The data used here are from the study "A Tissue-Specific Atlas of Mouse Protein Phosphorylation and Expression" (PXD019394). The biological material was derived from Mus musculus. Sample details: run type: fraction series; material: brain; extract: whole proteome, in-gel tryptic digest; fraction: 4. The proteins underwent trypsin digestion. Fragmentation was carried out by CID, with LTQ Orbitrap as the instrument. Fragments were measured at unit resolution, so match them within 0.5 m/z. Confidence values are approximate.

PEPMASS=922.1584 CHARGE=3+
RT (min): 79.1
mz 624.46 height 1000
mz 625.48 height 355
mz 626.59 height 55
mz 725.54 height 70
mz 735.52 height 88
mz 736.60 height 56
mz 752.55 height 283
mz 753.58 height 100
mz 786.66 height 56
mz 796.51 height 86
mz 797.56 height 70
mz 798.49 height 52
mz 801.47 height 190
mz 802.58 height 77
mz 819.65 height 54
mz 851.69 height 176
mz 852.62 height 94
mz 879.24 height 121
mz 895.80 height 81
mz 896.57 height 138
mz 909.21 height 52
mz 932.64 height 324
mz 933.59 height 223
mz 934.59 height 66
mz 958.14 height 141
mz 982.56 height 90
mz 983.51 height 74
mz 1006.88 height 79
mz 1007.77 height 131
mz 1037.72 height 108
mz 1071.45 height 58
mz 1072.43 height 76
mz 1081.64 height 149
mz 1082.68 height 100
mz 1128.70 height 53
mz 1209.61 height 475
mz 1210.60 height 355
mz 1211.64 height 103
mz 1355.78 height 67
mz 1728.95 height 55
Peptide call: ITIFGDEGVPVQVDGEAWVQPPGIIK
Conf.: good, 90%
PTMs: none | Chemical formula: C128H198N30O38 | Calculated mass: 2763.4483 Da | Mass error: +1.8 ppm | Explained intensity: 49% | Bonds covered: 7 of 25 | Protein match: Diacylglycerol kinase eta (Dgkh, D3YXJ0) | Residues: 903-928 | Species: Mus musculus | Measured neutral mass: 2763.453 Da | Residues the ladder does not order: I1-V9, P10-V11, Q12-V13, D14-A17, P21-K26
Fragment annotation: {"y6": 624.46, "y6 iso1": 625.48, "y7-NH3": 735.52, "y7": 752.55, "y7 iso1": 753.58, "y8": 851.69, "y8 iso1": 852.62, "b9": 932.64, "b9 iso1": 933.59, "y9": 1037.72, "b20++": 1071.45, "b11": 1128.70, "b13": 1355.78}